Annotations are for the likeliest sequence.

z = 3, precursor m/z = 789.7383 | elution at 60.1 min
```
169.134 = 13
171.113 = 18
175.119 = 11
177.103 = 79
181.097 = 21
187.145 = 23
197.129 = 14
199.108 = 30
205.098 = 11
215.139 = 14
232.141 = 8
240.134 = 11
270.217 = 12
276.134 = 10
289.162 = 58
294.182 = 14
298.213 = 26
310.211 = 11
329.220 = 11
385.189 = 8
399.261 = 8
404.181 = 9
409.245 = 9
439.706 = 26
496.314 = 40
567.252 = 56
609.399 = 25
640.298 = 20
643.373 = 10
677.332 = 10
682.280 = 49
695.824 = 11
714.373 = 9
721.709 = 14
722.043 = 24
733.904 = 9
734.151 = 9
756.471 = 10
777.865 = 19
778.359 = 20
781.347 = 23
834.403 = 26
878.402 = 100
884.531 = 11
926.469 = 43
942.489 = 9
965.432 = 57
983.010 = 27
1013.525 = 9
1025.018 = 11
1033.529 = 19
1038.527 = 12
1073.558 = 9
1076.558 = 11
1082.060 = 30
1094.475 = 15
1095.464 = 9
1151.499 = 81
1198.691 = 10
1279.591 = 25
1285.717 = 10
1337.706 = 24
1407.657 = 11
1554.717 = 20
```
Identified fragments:
175.119	y1 +R
232.141	y2 +G
289.162	y3 +G
567.252	y5 +YD
682.280	y6 +D
781.347	y7 +V
878.402	y8 +P
439.706	y8++
965.432	y9 +S
1094.475	y10 +E
1151.499	y11 +G
1279.591	y12 +K
640.298	y12++
1407.657	y13 +Q
1554.717	y14 +F
777.865	y14++
834.403	y15++ +I
926.469	y16++ +K[+56.0262]
983.010	y17++ +I
1033.529	y18++ +T
1082.060	y19++ +P
721.709	y19+++
205.098	b2 +GF
1025.018	y18-NH3++
385.189	b4-H2O
1198.691	b10-H2O
177.103	a2
169.134	PV-CO internal
171.113	PT-CO internal
181.097	PT-H2O internal
187.145	TI-CO internal
197.129	PV internal
199.108	PT internal
215.139	TI internal
270.217	IK[+56.0262]-CO internal
276.134	FQ internal
298.213	IK[+56.0262] internal
399.261	TIK[+56.0262] internal
496.314	PTIK[+56.0262] internal
609.399	PTIK[+56.0262]I internal
756.471	PTIK[+56.0262]IF internal
722.043	y19+++ iso1
778.359	y14++ iso1
Ranking:
1. GFPTIK[+56.0262]IFQKGESPVDYDGGR - 0.90
Modifications: propionylation on K6
Matched intensity: 84%
Bond coverage: 18 of 20
Protein match: Protein disulfide-isomerase A6 (PDIA6, Q15084)
Location: 236-256
Organism: Homo sapiens
Precursor neutral mass: 2366.193 Da
Order not shown by the fragments: G1-F2, Y17-D18

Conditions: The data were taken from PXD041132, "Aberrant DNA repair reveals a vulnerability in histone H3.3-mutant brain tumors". This one is from Homo sapiens. The sample: strain: U2OS; material: cells (histone gel bands from total extract). Proteolytic enzyme: trypsin. Acquired on Q Exactive HF with HCD.